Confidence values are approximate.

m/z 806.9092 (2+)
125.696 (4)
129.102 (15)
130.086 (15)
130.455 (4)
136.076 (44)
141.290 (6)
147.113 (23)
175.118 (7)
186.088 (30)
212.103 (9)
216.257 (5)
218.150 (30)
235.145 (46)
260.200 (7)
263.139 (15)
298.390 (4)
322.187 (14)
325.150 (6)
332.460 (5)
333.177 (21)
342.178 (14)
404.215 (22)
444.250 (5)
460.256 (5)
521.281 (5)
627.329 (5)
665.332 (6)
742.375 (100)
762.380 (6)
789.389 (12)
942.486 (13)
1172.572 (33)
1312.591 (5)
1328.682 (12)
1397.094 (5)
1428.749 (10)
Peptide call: ANVGVTEHNGITC[Carbamidomethyl]LK
Match probability: 0.99
Chemical formula: C67H113N21O23S; Theoretical neutral mass: 1611.8039 Da; Error: -0.0 ppm; Bonds covered: 8 of 14; Residues the ladder does not order: A1-N2, T6-E7, H8-I11, T12-C13
Peak annotations: 1172.572 is y10, 186.088 is b2, 147.113 is y1, 129.102 is y1-H2O, 130.086 is y1-NH3, 342.178 is b4, 942.486 is y8, 1328.682 is y12, 260.200 is y2, 762.380 is y14-H2O^2+, 325.150 is b4-NH3, 521.281 is y4, 627.329 is y11-H2O^2+

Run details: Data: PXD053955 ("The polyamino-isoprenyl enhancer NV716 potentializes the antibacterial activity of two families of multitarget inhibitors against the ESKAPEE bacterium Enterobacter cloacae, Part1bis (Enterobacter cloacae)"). The biological source of the sample is Enterobacter cloacae. The sample: strain: ATCC 23355; material: cell lysate; extract: streptavidin enrichment of click-labelled proteins. The peptides result from digestion with trypsin. Spectrometer: Q Exactive Plus. Charge deconvolution was applied to those fragments whose charge was readable.